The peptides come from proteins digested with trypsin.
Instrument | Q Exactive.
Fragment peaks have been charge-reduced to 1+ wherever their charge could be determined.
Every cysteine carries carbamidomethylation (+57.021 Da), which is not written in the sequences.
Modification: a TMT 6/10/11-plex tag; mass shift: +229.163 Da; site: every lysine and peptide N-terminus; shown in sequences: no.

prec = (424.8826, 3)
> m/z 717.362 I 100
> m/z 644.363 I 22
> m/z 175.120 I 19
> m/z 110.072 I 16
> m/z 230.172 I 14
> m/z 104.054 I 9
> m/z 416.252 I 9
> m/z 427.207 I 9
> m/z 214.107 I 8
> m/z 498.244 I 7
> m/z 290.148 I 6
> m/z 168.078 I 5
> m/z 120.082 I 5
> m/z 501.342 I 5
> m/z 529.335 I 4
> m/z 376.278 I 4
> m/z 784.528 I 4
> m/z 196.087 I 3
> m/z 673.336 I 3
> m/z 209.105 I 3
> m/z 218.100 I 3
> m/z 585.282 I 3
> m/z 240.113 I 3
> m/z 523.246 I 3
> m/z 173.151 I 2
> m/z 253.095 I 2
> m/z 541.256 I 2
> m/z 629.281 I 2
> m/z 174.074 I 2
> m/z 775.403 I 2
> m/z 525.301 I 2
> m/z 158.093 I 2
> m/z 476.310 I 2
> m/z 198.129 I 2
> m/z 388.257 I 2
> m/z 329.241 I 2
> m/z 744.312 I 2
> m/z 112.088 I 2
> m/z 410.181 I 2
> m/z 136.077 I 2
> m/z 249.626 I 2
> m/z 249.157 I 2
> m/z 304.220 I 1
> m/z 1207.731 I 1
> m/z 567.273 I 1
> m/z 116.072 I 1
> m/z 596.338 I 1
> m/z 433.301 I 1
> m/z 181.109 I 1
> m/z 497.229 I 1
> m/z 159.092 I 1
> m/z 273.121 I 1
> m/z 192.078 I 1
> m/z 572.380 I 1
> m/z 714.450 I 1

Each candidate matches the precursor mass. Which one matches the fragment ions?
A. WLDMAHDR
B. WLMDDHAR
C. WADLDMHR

WLDMAHDR, labeled A.

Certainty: secure
Ion assignments:
immonium M 104.054
immonium H 110.072
immonium R-NH3 112.088
y1-NH3 158.093
immonium W 159.092
y1 175.120
internal-AH-CO 181.109
internal-AH 209.105
y3²⁺ 214.107
intact tag 230.172
y4²⁺ 249.626
internal-HD 253.095
y2-NH3 273.121
y2 290.148
a1 388.257
y3-NH3 410.181
b1 416.252
y3 427.207
y4 498.244
a2 501.342
b2 529.335
y5 629.281
b3 644.363
y6 744.312
b4 775.403